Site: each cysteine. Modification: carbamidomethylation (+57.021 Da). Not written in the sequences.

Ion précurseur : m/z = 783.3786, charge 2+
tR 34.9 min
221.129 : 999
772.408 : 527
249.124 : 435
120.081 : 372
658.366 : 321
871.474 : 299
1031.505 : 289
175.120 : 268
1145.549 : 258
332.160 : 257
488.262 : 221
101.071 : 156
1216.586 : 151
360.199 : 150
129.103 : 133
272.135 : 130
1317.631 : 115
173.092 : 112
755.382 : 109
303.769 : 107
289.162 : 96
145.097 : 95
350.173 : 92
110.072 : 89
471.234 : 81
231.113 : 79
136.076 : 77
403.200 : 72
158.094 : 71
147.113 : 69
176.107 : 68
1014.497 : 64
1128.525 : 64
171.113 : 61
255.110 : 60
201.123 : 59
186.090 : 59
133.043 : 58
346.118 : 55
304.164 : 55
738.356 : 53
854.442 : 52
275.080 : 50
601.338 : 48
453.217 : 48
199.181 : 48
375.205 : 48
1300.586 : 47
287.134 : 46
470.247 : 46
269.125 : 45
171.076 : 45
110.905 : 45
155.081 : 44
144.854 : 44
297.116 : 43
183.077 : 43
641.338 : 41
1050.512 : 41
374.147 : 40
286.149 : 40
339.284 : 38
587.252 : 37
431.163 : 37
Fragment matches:
175.120 y1
289.162 y2
360.199 y3
488.262 y4
601.338 y5
658.366 y6
772.408 y7
871.474 y8
1031.505 y9
1145.549 y10
1216.586 y11
1317.631 y12
249.124 b2
350.173 b3
158.094 y1-NH3
272.135 y2-NH3
470.247 y4-H2O
471.234 y4-NH3
641.338 y6-NH3
755.382 y7-NH3
854.442 y8-NH3
1128.525 y10-NH3
231.113 b2-H2O
332.160 b3-H2O
403.200 b4-H2O
221.129 a2
145.097 int. TA-CO
155.081 int. TA-H2O
171.113 int. GI
173.092 int. TA
269.125 int. TAN-H2O
275.080 int. NC
287.134 int. TAN
346.118 int. ANC
374.147 int. NCV
101.071 immonium Q
120.081 immonium F
133.043 immonium C(cam)
Likeliest peptide: TFTANCVNGIQANR
Match probability: 0.99
Modifications: only the fixed ones | Formula: C64H104N22O22S | Precursor error: +0.7 ppm | Explained intensity: 81% | Source protein: fumarate hydratase (Fum1, Q8SXM1)

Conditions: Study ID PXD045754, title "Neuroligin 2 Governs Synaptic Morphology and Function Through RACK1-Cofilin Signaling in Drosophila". This sample is of Drosophila melanogaster origin. Pull-down of protein complexes from Drosophila adult head lysates with GFP-Trap agarose or GST antibody plus Protein A/G agarose; trypsin digestion; LC-MS/MS on Q Exactive; searched against UniProt Drosophila proteins. enzyme=trypsin. Recorded with HCD fragmentation (instrument: Q Exactive).